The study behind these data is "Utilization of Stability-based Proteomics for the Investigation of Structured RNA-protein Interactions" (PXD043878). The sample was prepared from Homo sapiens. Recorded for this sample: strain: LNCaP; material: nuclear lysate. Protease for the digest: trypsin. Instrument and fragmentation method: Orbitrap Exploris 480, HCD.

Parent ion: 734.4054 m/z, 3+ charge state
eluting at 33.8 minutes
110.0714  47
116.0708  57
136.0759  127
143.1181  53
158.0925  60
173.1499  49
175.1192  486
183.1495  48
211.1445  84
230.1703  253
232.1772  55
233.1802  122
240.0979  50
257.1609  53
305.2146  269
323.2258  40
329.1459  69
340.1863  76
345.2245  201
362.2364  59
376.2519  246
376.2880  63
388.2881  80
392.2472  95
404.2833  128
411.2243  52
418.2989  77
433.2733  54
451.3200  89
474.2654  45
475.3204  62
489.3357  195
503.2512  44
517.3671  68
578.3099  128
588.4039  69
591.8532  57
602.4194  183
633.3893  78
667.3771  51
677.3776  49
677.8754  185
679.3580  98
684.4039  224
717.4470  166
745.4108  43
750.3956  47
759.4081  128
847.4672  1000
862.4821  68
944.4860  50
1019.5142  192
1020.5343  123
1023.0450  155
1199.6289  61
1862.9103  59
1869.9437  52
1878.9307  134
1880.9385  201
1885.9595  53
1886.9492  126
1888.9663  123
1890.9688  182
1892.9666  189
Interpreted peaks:
m/z 136.0759: Imm-Y
m/z 158.0925: y1-NH3
m/z 175.1192: y1
m/z 183.1495: int PL-CO
m/z 211.1445: int PL
m/z 257.1609: y2-NH3
m/z 305.2146: whole tag
m/z 340.1863: int PLE
m/z 345.2245: y3
m/z 392.2472: b1
m/z 411.2243: int PLEA
m/z 474.2654: y4
m/z 503.2512: int YPLE
m/z 578.3099: b3
m/z 591.8532: b6++
m/z 667.3771: y6-NH3
m/z 677.8754: b8++
m/z 679.3580: b4
m/z 684.4039: y6
m/z 750.3956: b5
m/z 759.4081: b9++
m/z 847.4672: y7
m/z 944.4860: y8-H2O
m/z 1019.5142: y9
Top hit: [TMTpro]-SGETAK[TMTpro]GDYPLEAVR
ID confidence: 0.99
Elemental formula: C84[13C]14H159N21[15N]4O31 | Monoisotopic mass: 2200.1985 Da | Precursor error: -1.9 ppm | Share of listed intensity explained: 49% | Cleavages seen: 10 of 14 | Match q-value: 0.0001 | Protein's organism: Homo sapiens | Observed mass: 2200.194 Da | Termini: one end was not made by the enzyme | Order taken from the database: G2-E3, G7-D8, P10-L11, A13-V14